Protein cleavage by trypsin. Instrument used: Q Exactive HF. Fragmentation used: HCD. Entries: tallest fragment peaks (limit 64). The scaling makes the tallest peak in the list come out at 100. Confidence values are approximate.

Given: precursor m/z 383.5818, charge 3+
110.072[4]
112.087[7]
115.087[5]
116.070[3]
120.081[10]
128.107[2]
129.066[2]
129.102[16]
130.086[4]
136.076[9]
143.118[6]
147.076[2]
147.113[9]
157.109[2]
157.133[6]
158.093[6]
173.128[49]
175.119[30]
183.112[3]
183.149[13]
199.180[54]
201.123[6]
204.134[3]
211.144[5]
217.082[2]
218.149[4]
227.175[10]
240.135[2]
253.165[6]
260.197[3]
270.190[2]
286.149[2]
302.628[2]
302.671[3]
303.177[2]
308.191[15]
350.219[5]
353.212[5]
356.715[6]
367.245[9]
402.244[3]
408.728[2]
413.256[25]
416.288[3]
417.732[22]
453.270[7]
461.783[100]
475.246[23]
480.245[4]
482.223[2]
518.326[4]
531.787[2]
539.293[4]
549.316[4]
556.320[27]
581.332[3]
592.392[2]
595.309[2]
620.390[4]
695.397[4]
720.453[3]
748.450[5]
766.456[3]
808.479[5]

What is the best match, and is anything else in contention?
LLPLRPGVQR, 99%

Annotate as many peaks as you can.
  112.087 R-NH3 immonium
  157.109 y1-H2O
  158.093 y1-NH3
  175.119 y1
  183.149 internal-LP-CO
  199.180 a2
  211.144 internal-LP
  227.175 b2
  270.190 internal-LR
  286.149 y2-NH3
  303.177 y2
  308.191 y8+++
  356.715 y6++
  367.245 internal-PLR
  402.244 y3
  413.256 y7++
  453.270 y8-NH3++
  461.783 y8++
  518.326 y9++
  539.293 y5-NH3
  556.320 y5
  620.390 internal-PLRPGV
  695.397 y6-NH3
  808.479 y7-NH3